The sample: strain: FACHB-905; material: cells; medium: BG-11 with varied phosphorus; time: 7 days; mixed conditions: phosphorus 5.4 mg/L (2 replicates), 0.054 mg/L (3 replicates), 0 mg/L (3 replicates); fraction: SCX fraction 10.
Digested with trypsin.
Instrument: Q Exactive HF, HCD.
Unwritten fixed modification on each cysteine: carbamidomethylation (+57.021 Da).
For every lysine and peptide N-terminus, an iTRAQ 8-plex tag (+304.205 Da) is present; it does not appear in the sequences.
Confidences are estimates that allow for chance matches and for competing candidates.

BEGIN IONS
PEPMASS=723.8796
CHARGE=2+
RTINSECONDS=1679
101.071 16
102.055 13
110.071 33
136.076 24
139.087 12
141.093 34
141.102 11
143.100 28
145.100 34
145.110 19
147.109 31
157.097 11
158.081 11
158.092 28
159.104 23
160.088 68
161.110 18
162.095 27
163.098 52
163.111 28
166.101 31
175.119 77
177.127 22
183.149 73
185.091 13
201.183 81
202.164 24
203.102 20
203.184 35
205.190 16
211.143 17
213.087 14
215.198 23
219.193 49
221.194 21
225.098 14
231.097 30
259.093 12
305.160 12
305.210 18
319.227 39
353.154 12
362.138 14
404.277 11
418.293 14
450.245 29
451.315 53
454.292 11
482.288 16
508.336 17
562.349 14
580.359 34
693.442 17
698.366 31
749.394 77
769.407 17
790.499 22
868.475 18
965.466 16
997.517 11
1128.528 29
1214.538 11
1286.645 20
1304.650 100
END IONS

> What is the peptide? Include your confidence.
YTEAVEQFR (98%)

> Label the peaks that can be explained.
imm(Q) (101.071), imm(E) (102.055), imm(Y) (136.076), y1-NH3 (158.092), y1 (175.119), y2-NH3 (305.160), whole tag (305.210), y3 (450.245), b3 (698.366), y6 (749.394), b4 (769.407), b5 (868.475), b6 (997.517)

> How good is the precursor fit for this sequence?
With a calculated m/z of 723.8802, the error comes to -0.8 ppm.